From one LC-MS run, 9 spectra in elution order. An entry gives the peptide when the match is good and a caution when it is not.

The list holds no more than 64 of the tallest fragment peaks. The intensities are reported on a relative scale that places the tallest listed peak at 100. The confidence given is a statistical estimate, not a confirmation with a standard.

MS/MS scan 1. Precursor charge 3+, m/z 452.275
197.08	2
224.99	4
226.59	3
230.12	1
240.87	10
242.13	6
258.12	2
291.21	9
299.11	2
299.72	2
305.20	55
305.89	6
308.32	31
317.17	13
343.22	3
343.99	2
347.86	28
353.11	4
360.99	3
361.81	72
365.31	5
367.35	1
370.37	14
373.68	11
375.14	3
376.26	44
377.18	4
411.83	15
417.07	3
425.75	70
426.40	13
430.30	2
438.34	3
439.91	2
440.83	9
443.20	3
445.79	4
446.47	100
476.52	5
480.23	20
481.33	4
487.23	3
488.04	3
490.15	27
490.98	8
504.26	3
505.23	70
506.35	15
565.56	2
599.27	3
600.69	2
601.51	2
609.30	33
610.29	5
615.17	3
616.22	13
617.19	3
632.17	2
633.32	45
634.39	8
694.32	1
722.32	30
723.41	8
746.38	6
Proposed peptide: (+229.16)-LHELQEK(+229.16)
Probability: 85%
Other candidates: another sequence or form (15%)
Calculated mass: 1353.8022 Da; Share of listed intensity explained: 76%
Peak labels: b(2) 2+ (240.87); b(3) 2+ (305.20); y(3) 2+ (317.17); b(1) (343.22); b(4) 2+ (361.81); y(4) 2+ (373.68); y(1) (376.26); y(1) isotope (377.18); b(5) 2+ (425.75); y(5) 2+ (438.34); precursor-H2O 3+ (446.47); b(2) (480.23); b(2) isotope (481.33); y(2)-H2O (487.23); b(6) 2+ (490.15); y(2) (505.23); y(2) isotope (506.35); b(3) (609.30); b(3) isotope (610.29); y(3)-NH3 (616.22); y(3)-NH3 isotope (617.19); y(3) (633.32); y(3) isotope (634.39); b(4) (722.32); b(4) isotope (723.41); y(4) (746.38)

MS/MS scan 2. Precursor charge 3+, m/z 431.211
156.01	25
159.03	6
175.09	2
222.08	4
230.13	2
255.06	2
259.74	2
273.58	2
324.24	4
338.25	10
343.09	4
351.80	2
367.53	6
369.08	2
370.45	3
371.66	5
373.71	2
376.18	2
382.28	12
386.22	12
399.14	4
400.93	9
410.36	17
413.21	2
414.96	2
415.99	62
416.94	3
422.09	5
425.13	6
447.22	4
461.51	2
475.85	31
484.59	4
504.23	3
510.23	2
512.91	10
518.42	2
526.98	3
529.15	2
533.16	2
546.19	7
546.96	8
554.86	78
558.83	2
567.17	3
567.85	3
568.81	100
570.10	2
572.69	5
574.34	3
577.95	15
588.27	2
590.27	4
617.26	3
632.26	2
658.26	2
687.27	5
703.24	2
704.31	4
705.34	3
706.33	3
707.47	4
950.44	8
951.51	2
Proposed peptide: (+229.16)-RC(+57.02)EAFGWH
Probability: 99%
Calculated mass: 1290.6131 Da; Share of listed intensity explained: 38%; Cleavage: one end was not made by the enzyme
Peak labels: y(1) (156.01); W immonium (159.03); b(3) 2+ (338.25); b(1) (386.22); y(3) (399.14); b(5) 2+ (447.22); b(6) 2+ (475.85); b(7) 2+ (568.81); y(5) (617.26); b(3)-NH3 (658.26); b(6) (950.44); b(6) isotope (951.51)

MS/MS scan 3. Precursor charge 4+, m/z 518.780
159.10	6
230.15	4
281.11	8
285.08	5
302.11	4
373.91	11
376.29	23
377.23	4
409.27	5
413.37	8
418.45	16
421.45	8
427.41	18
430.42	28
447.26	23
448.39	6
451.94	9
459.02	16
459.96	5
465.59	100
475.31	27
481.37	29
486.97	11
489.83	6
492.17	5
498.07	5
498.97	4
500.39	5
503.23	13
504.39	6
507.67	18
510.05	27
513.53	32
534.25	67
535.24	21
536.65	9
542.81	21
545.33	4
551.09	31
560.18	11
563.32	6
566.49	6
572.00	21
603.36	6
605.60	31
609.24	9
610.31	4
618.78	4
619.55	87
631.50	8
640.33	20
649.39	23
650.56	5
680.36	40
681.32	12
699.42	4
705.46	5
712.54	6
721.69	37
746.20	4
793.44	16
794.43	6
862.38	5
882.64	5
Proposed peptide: (+229.16)-YSAELHVAHWN(+0.98)SAK(+229.16)
Probability: 95%
Calculated mass: 2071.0893 Da; Share of listed intensity explained: 47%
Peak labels: W immonium (159.10); y(1) (376.29); y(1) isotope (377.23); y(5) 2+ (418.45); y(9) 3+ (427.41); y(2) (447.26); y(2) isotope (448.39); b(10) 3+ (475.31); y(6) 2+ (486.97); y(3) (534.25); y(3) isotope (535.24); b(8) 2+ (551.09); y(8) 2+ (572.00); b(9) 2+ (619.55); y(9) 2+ (640.33); y(4) (649.39); y(4) isotope (650.56); b(4) (680.36); b(4) isotope (681.32); b(10) 2+ (712.54); b(5) (793.44); b(5) isotope (794.43)

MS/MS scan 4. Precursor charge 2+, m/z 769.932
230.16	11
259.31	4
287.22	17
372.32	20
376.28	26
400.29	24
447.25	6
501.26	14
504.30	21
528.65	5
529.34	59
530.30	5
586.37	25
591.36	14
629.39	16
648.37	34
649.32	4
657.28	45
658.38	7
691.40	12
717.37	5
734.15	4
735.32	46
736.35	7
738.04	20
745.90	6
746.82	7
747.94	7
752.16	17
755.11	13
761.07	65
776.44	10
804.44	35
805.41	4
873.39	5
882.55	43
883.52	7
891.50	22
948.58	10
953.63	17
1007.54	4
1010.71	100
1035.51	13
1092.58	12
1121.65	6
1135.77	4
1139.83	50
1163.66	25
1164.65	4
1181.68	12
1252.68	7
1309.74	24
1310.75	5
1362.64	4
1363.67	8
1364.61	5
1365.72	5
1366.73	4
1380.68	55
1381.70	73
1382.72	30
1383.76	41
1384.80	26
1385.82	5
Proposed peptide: (+229.16)-GIEGAFSGSGAK(+229.16)
Probability: 99%
Calculated mass: 1537.8506 Da; Share of listed intensity explained: 67%; Cleavage: one end was not made by the enzyme
Peak labels: a(1) (259.31); b(1) (287.22); a(2) (372.32); y(1) (376.28); b(2) (400.29); y(2) (447.25); a(3) (501.26); y(3) (504.30); b(3) (529.34); b(3) isotope (530.30); b(4) (586.37); y(4) (591.36); a(5) (629.39); y(5) (648.37); y(5) isotope (649.32); b(5) (657.28); b(5) isotope (658.38); y(6)-H2O (717.37); y(6) (735.32); y(6) isotope (736.35); precursor-H2O 2+ (761.07); a(6) (776.44); b(6) (804.44); b(6) isotope (805.41); b(7)-H2O (873.39); y(7) (882.55); y(7) isotope (883.52); b(7) (891.50); b(8) (948.58); y(8) (953.63); a(9) (1007.54); y(9) (1010.71); b(9) (1035.51); b(10) (1092.58); y(10)-H2O (1121.65); y(10) (1139.83); b(11) (1163.66); b(11) isotope (1164.65); y(11) (1252.68)

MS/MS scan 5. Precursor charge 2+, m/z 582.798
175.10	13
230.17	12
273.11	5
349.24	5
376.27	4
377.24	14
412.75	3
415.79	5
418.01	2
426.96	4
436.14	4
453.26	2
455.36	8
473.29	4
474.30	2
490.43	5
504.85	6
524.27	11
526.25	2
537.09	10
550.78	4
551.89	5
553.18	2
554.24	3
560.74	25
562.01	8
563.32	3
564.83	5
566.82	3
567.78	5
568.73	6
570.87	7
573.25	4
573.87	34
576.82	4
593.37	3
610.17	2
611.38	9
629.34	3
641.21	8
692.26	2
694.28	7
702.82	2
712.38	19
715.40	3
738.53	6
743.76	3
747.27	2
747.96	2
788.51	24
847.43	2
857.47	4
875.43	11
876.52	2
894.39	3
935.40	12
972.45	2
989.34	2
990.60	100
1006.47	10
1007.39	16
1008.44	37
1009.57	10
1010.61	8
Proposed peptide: (+229.16)-FFSTYDR
Probability: 99%
Calculated mass: 1163.5814 Da; Share of listed intensity explained: 51%; Cleavage: one end was not made by the enzyme
Peak labels: y(1) (175.10); y(2)-NH3 (273.11); a(1) (349.24); b(1) (377.24); y(3)-NH3 (436.14); y(3) (453.26); b(2) (524.27); y(4) (554.24); precursor-H2O 2+ (573.87); b(3)-H2O (593.37); b(3) (611.38); y(5) (641.21); b(4)-H2O (694.28); b(4) (712.38); y(6) (788.51); a(5) (847.43); b(5)-H2O (857.47); b(5) (875.43); b(5) isotope (876.52); b(6)-H2O (972.45); b(6) (990.60)

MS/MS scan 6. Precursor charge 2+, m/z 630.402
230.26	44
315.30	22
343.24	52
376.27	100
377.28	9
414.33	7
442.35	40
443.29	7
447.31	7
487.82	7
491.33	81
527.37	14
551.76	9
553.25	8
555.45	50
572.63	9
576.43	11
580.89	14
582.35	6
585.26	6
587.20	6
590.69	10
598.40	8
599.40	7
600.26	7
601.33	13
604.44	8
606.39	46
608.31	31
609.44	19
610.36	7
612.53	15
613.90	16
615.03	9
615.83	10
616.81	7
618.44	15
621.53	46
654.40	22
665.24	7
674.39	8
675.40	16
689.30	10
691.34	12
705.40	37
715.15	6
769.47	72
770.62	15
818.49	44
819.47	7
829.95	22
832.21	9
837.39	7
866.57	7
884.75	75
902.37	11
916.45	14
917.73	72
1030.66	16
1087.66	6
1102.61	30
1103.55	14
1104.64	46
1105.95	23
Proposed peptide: (+229.16)-IVLVDN(+0.98)K(+229.16)
Probability: 99%
Calculated mass: 1258.7902 Da; Share of listed intensity explained: 54%
Peak labels: a(1) (315.30); b(1) (343.24); y(1) (376.27); y(1) isotope (377.28); a(2) (414.33); b(2) (442.35); b(2) isotope (443.29); y(2) (491.33); a(3) (527.37); b(3) (555.45); y(3) (606.39); precursor-H2O 2+ (621.53); b(4) (654.40); y(4) (705.40); b(5) (769.47); b(5) isotope (770.62); y(5) (818.49); y(5) isotope (819.47); b(6)-H2O (866.57); y(6) (917.73)

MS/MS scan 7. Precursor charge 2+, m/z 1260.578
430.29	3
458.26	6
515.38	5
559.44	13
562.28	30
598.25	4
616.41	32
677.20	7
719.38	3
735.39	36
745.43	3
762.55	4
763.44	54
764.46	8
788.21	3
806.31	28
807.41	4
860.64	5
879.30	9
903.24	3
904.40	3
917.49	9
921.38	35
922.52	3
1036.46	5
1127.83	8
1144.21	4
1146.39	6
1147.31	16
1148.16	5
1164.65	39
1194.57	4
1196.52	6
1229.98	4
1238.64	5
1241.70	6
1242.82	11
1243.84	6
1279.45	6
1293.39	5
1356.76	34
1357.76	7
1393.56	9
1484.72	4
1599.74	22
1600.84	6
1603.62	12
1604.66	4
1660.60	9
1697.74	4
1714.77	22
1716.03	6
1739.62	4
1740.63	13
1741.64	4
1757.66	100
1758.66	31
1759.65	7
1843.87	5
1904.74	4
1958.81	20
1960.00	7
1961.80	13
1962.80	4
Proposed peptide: (+229.16)-DLTGFPGPLNDQDN(+0.98)EDC(+57.02)INR
Probability: 99%
Calculated mass: 2519.1437 Da; Share of listed intensity explained: 88%
Peak labels: a(2) (430.29); b(2) (458.26); b(3) (559.44); y(4) (562.28); b(4)-H2O (598.25); b(4) (616.41); y(5) (677.20); a(5) (735.39); b(5)-H2O (745.43); b(5) (763.44); b(5) isotope (764.46); y(6) (806.31); y(6) isotope (807.41); y(15) 2+ (879.30); y(7)-NH3 (904.40); b(7) (917.49); y(7) (921.38); y(7) isotope (922.52); y(8) (1036.46); y(9)-H2O (1146.39); y(9)-NH3 (1147.31); y(9)-NH3 isotope (1148.16); y(9) (1164.65); b(10) (1241.70); y(10) (1279.45); b(11) (1356.76); b(11) isotope (1357.76); y(11) (1393.56); b(12) (1484.72); b(13) (1599.74); b(13) isotope (1600.84); y(13) (1603.62); y(13) isotope (1604.66); y(14) (1660.60); b(14)-NH3 (1697.74); b(14) (1714.77); y(15)-NH3 (1740.63); y(15)-NH3 isotope (1741.64); y(15) (1757.66); y(15) isotope (1758.66); b(15) (1843.87); y(16) (1904.74); b(16) (1958.81); b(16) isotope (1960.00); y(17) (1961.80); y(17) isotope (1962.80)

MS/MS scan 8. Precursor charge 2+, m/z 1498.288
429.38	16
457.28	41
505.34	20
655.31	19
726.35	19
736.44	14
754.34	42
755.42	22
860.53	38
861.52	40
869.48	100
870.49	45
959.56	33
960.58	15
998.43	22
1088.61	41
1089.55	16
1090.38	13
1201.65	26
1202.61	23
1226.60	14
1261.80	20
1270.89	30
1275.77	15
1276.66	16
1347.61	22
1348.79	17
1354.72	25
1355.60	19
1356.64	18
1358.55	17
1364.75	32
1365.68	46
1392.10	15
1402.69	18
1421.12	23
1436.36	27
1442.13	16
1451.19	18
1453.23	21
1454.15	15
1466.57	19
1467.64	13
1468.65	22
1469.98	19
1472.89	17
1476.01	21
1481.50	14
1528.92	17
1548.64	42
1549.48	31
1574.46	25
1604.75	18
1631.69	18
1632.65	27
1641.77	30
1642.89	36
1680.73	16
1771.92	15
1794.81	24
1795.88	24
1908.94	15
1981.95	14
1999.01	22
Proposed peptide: (+229.16)-NIPTVN(+0.98)ENLENYYLEVNQLEK(+229.16)
Probability: 80%
Other candidates: (+229.16)-NIPTVNENLEN(+0.98)YYLEVNQLEK(+229.16) (5%); another sequence or form (15%)
Localization is not certain.
Peak labels (first sequence): a(2) (429.38); b(2) (457.28); y(2) (505.34); b(4) (655.31); b(5)-H2O (736.44); b(5) (754.34); b(5) isotope (755.42); y(5) (860.53); b(6) (869.48); b(6) isotope (870.49); y(6) (959.56); y(6) isotope (960.58); b(7) (998.43); y(7) (1088.61); y(7) isotope (1089.55); y(8) (1201.65); y(8) isotope (1202.61); b(10) (1354.72); b(10) isotope (1355.60); y(9) (1364.75); b(11) (1468.65); b(12) (1631.69); y(11) (1641.77); y(11) isotope (1642.89); b(13) (1794.81); b(13) isotope (1795.88)

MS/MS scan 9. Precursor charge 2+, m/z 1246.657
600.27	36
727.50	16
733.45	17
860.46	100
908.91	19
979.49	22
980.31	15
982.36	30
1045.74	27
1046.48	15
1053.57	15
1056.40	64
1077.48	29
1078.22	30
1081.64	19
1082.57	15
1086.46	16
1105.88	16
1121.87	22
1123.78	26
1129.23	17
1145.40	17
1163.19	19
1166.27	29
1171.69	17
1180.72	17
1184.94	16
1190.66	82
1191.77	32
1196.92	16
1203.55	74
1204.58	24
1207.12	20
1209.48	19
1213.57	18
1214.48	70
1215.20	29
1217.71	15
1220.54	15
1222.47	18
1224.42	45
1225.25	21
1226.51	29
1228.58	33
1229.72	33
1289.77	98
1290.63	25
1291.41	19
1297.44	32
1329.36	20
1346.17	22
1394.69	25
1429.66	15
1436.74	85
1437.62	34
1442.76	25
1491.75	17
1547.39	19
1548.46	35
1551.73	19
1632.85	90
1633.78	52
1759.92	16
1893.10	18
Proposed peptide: (+229.16)-SLGLPENHIVFPVPIDQC(+57.02)ID
Probability: 90%
Calculated mass: 2491.2984 Da; Share of listed intensity explained: 45%; Cleavage: one end was not made by the enzyme
Peak labels: b(4) (600.27); y(7) (860.46); b(16) 2+ (979.49); y(9) (1056.40); b(8) (1077.48); b(18) 2+ (1123.78); b(9) (1190.66); b(9) isotope (1191.77); y(10) (1203.55); y(10) isotope (1204.58); b(10) (1289.77); b(10) isotope (1290.63); b(11) (1436.74); b(11) isotope (1437.62); b(13) (1632.85); b(13) isotope (1633.78)

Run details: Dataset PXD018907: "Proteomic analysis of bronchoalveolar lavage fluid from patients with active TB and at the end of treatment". Sample: Homo sapiens. Exploratory study of the host proteome in bronchoalveolar lavage fluid supernatant from tuberculosis patients, comparing active pretreatment TB cases with clinically cured patients at the end of standard 6-month therapy (one of whom later relapsed). All ten patient samples were multiplexed in a single TMT 10-plex set and fractionated into 10 fractions before LC-MS. Digestion of the proteins employed trypsin. Run on Orbitrap Fusion Lumos, fragmented with CID. Low-resolution MS/MS; allow 0.5 m/z on fragment masses.